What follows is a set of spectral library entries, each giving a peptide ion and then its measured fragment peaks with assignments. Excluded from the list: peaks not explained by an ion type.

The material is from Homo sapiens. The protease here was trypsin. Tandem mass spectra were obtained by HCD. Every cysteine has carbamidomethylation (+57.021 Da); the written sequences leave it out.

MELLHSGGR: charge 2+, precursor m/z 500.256
110.0718 [23] Imm-H
112.0873 [2] Imm-R-17
158.0926 [4] y1-17
175.1192 [9] y1
215.1148 [2] y2-17
215.1393 [4] int. EL-28
223.1559 [3] int. LH-28
225.0987 [10] int. HS
232.1405 [2] y2
233.0957 [40] a2
243.0806 [3] b2-18
243.1338 [4] int. EL
248.1250 [17] y5-18(2+)
251.1506 [12] int. LH
257.1303 [38] y5(2+)
261.0906 [100] b2
289.1620 [14] y3
304.6670 [5] y6-18(2+)
313.6726 [8] y6(2+)
339.1409 [2] int. HSGG
356.1667 [4] b3-18
358.1843 [4] y4-18
359.1659 [5] y4-17
364.2343 [5] int. LLH
370.2149 [7] y7(2+)
374.1747 [35] b3
376.1943 [69] y4
425.7307 [5] y8-18(2+)
434.7359 [3] y8(2+)
495.2426 [9] y5-18
496.2288 [9] y5-17
513.2535 [99] y5
608.3269 [3] y6-18
609.3131 [2] y6-17
626.3375 [47] y6
721.4140 [2] y7-18
739.4215 [31] y7
868.4644 [11] y8
Certainty: 99%

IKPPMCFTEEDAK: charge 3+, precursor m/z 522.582
102.0552 [7] Imm-E
104.0531 [6] Imm-M
120.0810 [33] Imm-F
129.1023 [100] y1-18
130.0863 [16] y1-17
133.0432 [14] Imm-C(cam)
147.1127 [29] y1
201.1233 [8] y2-17
218.1500 [22] y2
242.1874 [6] b2
333.1766 [7] y3
591.2637 [7] y5
614.2595 [6] y10(2+)
662.7803 [27] y11(2+)
692.3092 [11] y6
726.8294 [5] y12(2+)
839.3784 [7] y7
999.4090 [6] y8
1227.4927 [6] y10
Certainty: 99%

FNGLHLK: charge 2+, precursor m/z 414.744
110.0734 [13] Imm-H
120.0829 [100] Imm-F
129.1044 [4] y1-18
130.0885 [4] y1-17
147.1148 [5] y1
223.1597 [6] int. LH-28
234.1270 [3] a2
245.0960 [7] b2-17
251.1543 [10] int. LH
260.2016 [6] y2
262.1231 [5] b2
308.1765 [19] int. GLH
319.1454 [1] b3
397.2623 [11] y3
421.2628 [7] int. GLHL
422.2191 [7] int. NGLH
510.3470 [1] y4
552.2661 [1] b5-17
567.3706 [23] y5
664.3873 [15] y6-17
681.4156 [21] y6
Certainty: 99%

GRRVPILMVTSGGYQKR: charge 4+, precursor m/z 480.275
136.0756 [34] Imm-Y
175.1188 [20] y1
207.6259 [3] y3-17(2+)
275.1657 [7] b5-17(2+)
297.6712 [8] y4(2+)
303.2133 [16] y2
326.1812 [14] y5(2+)
340.2210 [7] b6(2+)
354.6921 [20] y6(2+)
396.7636 [43] b7(2+)
398.2059 [16] y7(2+)
414.2456 [7] y3-17
431.2719 [35] y3
448.7312 [8] y8(2+)
452.2718 [3] b4-17
462.2833 [100] b8(2+)
475.7710 [8] parent-18(4+)
476.0233 [13] parent-18(4+) isotope
476.2708 [10] parent-18(4+) 2nd isotope
511.8179 [61] b9(2+)
548.3434 [8] b5-18
553.3367 [32] b10-18(2+)
562.3419 [24] b10(2+)
563.7849 [3] y10(2+)
594.3346 [17] y4
596.8528 [8] b11-18(2+)
597.3561 [9] b11-18(2+) isotope
605.8594 [8] b11(2+)
625.3644 [3] b12-18(2+)
625.8622 [3] b12-18(2+) isotope
634.3611 [9] b12(2+)
651.3555 [23] y5
662.4129 [5] b6-17
662.8786 [32] b13(2+)
691.3463 [4] y6-17
708.3777 [43] y6
744.4069 [9] b14(2+)
775.4973 [5] b7-17
777.3992 [3] y7-18
778.3809 [6] y7-17
795.4091 [45] y7
896.4534 [14] y8
906.5358 [3] b8-17
923.5567 [4] b8
995.5212 [3] y9
Certainty: 99%